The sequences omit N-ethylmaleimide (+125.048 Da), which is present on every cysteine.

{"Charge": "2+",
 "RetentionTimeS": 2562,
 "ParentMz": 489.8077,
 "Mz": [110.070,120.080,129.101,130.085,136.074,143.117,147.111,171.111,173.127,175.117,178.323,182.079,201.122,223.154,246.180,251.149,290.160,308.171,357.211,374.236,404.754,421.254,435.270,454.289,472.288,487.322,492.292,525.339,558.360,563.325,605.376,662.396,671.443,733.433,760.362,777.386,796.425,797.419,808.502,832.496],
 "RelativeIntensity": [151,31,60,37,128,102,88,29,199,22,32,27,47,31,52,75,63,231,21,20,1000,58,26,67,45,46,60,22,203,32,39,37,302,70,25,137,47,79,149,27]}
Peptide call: AVHLALQVK
Confidence: 0.99
Competing matches: nothing close
Calculated monoisotopic mass: 977.6022 Da
Mass error: -1.4 ppm
Observed mass: 977.601 Da
Annotated peaks: y1 = 147.111, y2 = 246.180, y3 = 374.236, y4 = 487.322, y5 = 558.360, y6 = 671.443, y7 = 808.502, y7(2+) = 404.754, y8(2+) = 454.289, b2 = 171.111, b3 = 308.171, b4 = 421.254, b5 = 492.292, b6 = 605.376, b7 = 733.433, b8 = 832.496, y1-H2O = 129.101, y1-NH3 = 130.085, y3-NH3 = 357.211, b3-H2O = 290.160, a2 = 143.117, int(HL-CO) = 223.154, int(HL) = 251.149, int(HLAL) = 435.270, imm H = 110.070

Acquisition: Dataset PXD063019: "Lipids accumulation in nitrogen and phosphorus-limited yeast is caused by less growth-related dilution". Species in the dataset: Yarrowia lipolytica and Rhodotorula toruloides. The sample: strain: IFO0880; material: cells; method: label-free data-dependent acquisition, Orbitrap Fusion Lumos. Digestion of the proteins employed trypsin. Fragmentation: HCD.